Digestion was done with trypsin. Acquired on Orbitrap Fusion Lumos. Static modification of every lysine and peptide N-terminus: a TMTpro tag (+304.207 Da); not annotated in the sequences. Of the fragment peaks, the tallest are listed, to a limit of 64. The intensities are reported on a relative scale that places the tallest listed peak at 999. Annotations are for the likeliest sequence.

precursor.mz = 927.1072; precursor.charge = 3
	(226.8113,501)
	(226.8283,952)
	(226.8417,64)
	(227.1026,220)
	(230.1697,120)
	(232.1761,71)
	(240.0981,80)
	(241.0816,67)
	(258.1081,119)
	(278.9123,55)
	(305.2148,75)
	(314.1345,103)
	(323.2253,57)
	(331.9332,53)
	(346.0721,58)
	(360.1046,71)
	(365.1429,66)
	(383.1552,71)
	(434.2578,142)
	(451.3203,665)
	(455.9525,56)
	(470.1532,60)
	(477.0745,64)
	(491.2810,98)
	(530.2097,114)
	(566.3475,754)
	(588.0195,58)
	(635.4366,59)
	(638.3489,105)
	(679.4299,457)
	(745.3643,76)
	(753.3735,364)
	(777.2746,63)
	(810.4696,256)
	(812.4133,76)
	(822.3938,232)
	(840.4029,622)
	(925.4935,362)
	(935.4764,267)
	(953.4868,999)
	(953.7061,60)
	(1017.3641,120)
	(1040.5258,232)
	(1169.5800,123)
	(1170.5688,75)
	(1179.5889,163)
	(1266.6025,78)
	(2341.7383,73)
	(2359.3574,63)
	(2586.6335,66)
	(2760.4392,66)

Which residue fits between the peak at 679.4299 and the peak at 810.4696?
Gap: 131.0397 | Match: methionine (M) | Residue mass: 131.0405

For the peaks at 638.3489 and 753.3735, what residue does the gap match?
With a residue mass of 115.0269, aspartate (D) matches the gap of 115.0246.

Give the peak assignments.
227.1026	internal-PE
240.0981	internal-EQ-H2O
258.1081	internal-EQ
305.2148	intact tag
314.1345	internal-PES
360.1046	internal-EDD
434.2578	b1
451.3203	y1
491.2810	b2
530.2097	internal-PESSE
566.3475	y2
638.3489	b3
679.4299	y3
753.3735	b4
810.4696	y4
812.4133	a5
822.3938	b5-H2O
840.4029	b5
925.4935	y5
935.4764	b6-H2O
953.4868	b6
1040.5258	y6
1169.5800	y7
1179.5889	b8
1266.6025	b9

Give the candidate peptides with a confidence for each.
EGFDSLPESSEQEDDMLDK, probability 0.99

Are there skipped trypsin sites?
No.

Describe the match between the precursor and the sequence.
Compared with the calculated m/z (927.1086), the error amounts to -1.5 ppm.